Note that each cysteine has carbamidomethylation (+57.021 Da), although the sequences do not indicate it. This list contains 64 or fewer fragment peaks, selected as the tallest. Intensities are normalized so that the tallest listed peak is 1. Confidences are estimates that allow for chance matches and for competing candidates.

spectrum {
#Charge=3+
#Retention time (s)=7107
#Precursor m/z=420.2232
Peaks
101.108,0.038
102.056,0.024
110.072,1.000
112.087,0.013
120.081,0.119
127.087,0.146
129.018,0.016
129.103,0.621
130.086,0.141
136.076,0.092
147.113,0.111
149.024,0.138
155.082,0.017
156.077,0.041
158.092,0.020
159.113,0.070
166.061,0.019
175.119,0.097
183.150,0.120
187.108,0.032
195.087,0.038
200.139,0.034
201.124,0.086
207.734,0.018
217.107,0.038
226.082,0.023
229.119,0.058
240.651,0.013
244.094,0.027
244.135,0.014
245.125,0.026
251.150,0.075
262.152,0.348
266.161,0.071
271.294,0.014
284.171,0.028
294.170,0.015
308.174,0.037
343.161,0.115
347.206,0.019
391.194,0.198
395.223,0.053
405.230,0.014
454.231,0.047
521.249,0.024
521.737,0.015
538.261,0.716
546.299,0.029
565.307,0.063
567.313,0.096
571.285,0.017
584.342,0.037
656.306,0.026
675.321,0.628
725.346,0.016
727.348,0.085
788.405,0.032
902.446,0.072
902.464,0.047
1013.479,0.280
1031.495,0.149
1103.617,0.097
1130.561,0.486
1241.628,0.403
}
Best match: KVENLHFESR
How sure: very strong
PTMs: none
Formula: C55H87N17O17
Mass error: +0.9 ppm
Share of listed intensity explained: 63%
Bonds covered: 9 of 9
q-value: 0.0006
Protein match: Protein translocase subunit SecA (secA, O25475)
Position in protein: 593-602
Observed mass: 1257.648 Da
Peak annotations:
- 175.119: y_1
- 262.152: y_2
- 391.194: y_3
- 538.261: y_4
- 675.321: y_5
- 788.405: y_6
- 902.446: y_7
- 1031.495: y_8
- 1130.561: y_9
- 584.342: b_5
- 158.092: y_1-NH3
- 245.125: y_2-NH3
- 1013.479: y_8-H2O
- 454.231: b_4-NH3
- 567.313: b_5-NH3
- 101.108: a_1
- 201.124: int VE-CO
- 226.082: int EN-H2O
- 229.119: int VE
- 244.094: int EN
- 251.150: int LH
- 343.161: int VEN
- 102.056: imm(E)
- 110.072: imm(H)
- 112.087: imm(R-NH3)
- 120.081: imm(F)

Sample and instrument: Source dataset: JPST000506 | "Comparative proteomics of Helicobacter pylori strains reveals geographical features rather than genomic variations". The sample: organism: Helicobacter pylori. The digesting enzyme was trypsin.